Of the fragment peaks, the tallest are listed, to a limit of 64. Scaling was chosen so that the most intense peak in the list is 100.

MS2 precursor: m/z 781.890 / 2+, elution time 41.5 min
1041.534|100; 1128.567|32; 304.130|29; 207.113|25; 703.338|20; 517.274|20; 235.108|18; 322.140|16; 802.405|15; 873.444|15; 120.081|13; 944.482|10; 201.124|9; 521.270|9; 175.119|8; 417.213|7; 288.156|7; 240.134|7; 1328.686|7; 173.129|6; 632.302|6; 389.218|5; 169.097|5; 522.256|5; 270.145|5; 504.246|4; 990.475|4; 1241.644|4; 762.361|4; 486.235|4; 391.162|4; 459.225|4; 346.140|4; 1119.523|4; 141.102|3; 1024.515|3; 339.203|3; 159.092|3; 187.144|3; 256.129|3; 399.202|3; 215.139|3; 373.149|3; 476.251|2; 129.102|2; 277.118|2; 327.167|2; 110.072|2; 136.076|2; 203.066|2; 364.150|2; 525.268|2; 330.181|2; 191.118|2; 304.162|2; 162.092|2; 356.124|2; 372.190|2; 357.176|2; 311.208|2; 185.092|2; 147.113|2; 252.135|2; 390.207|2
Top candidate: SFSLSPAAVADNVER [strong]
Mods: none
Molecular formula: C67H107N19O24
Calculated mass: 1561.7736 Da
Bonds covered: 12 of 14
Protein: Bifunctional arginine demethylase and lysyl-hydroxylase JMJD6 (JMJD6, Q6NYC1)
Taxon: Homo sapiens
Order taken from the database: S1-F2, N12-V13
Ion assignments:
1041.53 → y10
1128.57 → y11
304.13 → b3-H2O
207.11 → a2
703.34 → y6
517.27 → y4
235.11 → b2
322.14 → b3
802.41 → y7
873.44 → y8
120.08 → imm. F
944.48 → y9
201.12 → internal SL
521.27 → y10²⁺
175.12 → y1
417.21 → b4-H2O
288.16 → internal SLS
240.13 → internal PAA
1328.69 → y13
173.13 → internal SL-CO
632.30 → y5
169.10 → internal PA
522.26 → b5
270.15 → internal SLS-H2O
504.25 → b5-H2O
1241.64 → y12
141.10 → internal PA-CO
1024.52 → y10-NH3
339.20 → internal PAAV
256.13 → internal SPA
327.17 → internal SPAA
525.27 → internal PAAVAD
304.16 → y2
357.18 → internal AVAD
185.09 → internal SP

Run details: Organism of origin: Homo sapiens. Fragmentation = HCD.